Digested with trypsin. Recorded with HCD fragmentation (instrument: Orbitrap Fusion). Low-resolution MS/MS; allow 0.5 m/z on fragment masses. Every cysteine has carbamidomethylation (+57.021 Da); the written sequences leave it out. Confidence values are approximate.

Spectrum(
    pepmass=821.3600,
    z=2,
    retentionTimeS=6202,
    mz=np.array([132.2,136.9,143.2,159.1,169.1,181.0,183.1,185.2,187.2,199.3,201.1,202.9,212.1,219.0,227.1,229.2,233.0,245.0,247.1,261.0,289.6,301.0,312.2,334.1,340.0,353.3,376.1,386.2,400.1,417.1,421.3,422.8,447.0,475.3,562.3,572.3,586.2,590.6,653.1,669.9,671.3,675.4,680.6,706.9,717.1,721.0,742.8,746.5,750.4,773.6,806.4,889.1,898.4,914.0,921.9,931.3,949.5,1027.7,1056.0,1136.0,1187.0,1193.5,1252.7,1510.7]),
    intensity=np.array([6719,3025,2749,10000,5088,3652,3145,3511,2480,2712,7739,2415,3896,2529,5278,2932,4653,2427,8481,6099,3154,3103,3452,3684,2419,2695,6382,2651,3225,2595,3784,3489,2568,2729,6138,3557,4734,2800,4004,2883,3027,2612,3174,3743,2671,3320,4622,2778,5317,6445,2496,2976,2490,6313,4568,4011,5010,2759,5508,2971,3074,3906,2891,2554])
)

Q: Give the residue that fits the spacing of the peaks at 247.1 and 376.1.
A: The separation is 129.0, consistent with glutamate (E) at residue mass 129.0.

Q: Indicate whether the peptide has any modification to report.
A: No, none.

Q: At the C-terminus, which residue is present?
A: L/I, that is, leucine or isoleucine.

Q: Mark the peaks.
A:
y1: 132.2
immonium W: 159.1
y2-H2O: 229.2
y2: 247.1
b3: 334.1
y3: 376.1
b4: 421.3
y5-H2O: 675.4
b9: 949.5
b13: 1510.7

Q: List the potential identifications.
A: YGLSDGQVEWMEDI, 99%

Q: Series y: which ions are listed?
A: y1, y2 and y3.

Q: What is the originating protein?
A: Carbonic anhydrase (BK022_17445, A0A1S1NY64), residues 233 to 246 (not unique: other genes encoding it, 1).

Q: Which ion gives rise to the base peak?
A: At m/z 159.1 the ion is immonium W, which denotes the immonium ion of tryptophan.

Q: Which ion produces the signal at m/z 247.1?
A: The peak at m/z 247.1 comes from y2, that is, the last 2 residues (DI), charge 1+.